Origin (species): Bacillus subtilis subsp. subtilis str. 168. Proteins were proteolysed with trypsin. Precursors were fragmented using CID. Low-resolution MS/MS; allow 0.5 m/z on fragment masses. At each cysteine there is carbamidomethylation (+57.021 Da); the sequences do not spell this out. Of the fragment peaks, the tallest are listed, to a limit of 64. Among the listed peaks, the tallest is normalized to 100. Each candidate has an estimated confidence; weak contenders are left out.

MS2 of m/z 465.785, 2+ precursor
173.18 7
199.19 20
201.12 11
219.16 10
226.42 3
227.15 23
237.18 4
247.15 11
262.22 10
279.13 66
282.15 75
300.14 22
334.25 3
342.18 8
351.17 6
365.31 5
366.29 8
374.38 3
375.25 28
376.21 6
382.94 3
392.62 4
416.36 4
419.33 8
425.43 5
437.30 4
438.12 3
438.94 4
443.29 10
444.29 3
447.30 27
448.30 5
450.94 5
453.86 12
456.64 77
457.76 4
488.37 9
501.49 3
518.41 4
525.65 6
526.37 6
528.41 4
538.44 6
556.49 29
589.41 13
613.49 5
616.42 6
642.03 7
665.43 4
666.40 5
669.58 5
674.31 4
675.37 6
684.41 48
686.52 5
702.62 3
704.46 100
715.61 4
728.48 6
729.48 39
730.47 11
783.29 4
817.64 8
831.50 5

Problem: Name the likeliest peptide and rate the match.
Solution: LLDTIISR
Confidence: confident
Lower-ranked matches: none

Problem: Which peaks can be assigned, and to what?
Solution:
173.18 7 unknown
199.19 20 a2
201.12 11 unknown
219.16 10 unknown
226.42 3 unknown
227.15 23 b2
237.18 4 unknown
247.15 11 unknown
262.22 10 y2
279.13 66 unknown
282.15 75 unknown
300.14 22 unknown
334.25 3 unknown
342.18 8 b3
351.17 6 unknown
365.31 5 unknown
366.29 8 unknown
374.38 3 unknown
375.25 28 y3
376.21 6 y3 isotope
382.94 3 unknown
392.62 4 unknown
416.36 4 unknown
419.33 8 unknown
425.43 5 unknown
437.30 4 unknown
438.12 3 unknown
438.94 4 unknown
443.29 10 b4
444.29 3 b4 isotope
447.30 27 unknown
448.30 5 unknown
450.94 5 unknown
453.86 12 unknown
456.64 77 prec-H2O^2+
457.76 4 unknown
488.37 9 y4
501.49 3 unknown
518.41 4 unknown
525.65 6 unknown
526.37 6 unknown
528.41 4 a5
538.44 6 b5-H2O
556.49 29 b5
589.41 13 y5
613.49 5 unknown
616.42 6 unknown
642.03 7 unknown
665.43 4 unknown
666.40 5 unknown
669.58 5 b6
674.31 4 unknown
675.37 6 unknown
684.41 48 unknown
686.52 5 y6-H2O
702.62 3 unknown
704.46 100 y6
715.61 4 unknown
728.48 6 a7
729.48 39 unknown
730.47 11 unknown
783.29 4 unknown
817.64 8 y7
831.50 5 unknown

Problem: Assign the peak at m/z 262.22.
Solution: The ion y2 accounts for m/z 262.22: the last 2 residues (SR), charge 1+.

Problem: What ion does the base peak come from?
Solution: m/z 704.46 is identified as y6, representing the last 6 residues (DTIISR), charge 1+.